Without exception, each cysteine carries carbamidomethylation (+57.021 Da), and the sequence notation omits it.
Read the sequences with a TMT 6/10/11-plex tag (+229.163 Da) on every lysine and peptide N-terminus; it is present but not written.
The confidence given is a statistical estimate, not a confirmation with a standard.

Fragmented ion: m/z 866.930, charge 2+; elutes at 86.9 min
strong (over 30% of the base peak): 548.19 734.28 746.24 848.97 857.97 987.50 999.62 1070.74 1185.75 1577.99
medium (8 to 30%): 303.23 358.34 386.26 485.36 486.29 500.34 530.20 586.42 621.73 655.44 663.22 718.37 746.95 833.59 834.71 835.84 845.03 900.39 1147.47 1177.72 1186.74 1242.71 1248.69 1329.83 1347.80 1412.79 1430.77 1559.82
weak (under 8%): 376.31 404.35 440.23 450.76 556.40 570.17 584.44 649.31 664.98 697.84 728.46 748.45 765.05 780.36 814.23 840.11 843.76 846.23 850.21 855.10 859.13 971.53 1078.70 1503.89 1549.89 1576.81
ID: GVVTCPGVADGSTFH 0.99
Modifications: only the fixed ones | Explained intensity: 77% | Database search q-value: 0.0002 | Protein: Methionyl-tRNA synthetase (PAPYR_8011, A0ABQ8UIQ8) | Location: 281-295 | Precursor neutral mass: 1731.845 Da
Matched peaks: 303.23 -> y2 | 358.34 -> a2 | 386.26 -> b2 | 404.35 -> y3 | 485.36 -> b3 | 486.29 -> b3 isotope | 530.20 -> y5-H2O | 548.19 -> y5 | 586.42 -> b4 | 663.22 -> y6 | 718.37 -> a5 | 728.46 -> b5-H2O | 734.28 -> y7 | 746.24 -> b5 | 833.59 -> y8 | 857.97 -> parent-H2O++ | 900.39 -> b7 | 971.53 -> a8 | 987.50 -> y10 | 999.62 -> b8 | 1070.74 -> b9 | 1147.47 -> y11 | 1185.75 -> b10 | 1186.74 -> b10 isotope | 1242.71 -> b11 | 1248.69 -> y12 | 1329.83 -> b12 | 1347.80 -> y13 | 1412.79 -> b13-H2O | 1430.77 -> b13 | 1549.89 -> a14 | 1559.82 -> b14-H2O | 1577.99 -> b14

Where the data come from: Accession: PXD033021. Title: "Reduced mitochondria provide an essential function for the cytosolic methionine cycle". The sample under study is from Paratrimastix pyriformis. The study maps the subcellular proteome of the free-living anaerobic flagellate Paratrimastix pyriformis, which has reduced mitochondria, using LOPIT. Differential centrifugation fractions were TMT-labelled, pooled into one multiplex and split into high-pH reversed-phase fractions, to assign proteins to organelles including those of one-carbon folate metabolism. Experimental condition: material: cells; tmt channels: differential centrifugation subcellular fractions (LOPIT). Proteins were proteolysed with trypsin. Data were collected with CID fragmentation on Orbitrap Fusion. Fragment m/z values are accurate only to about 0.5.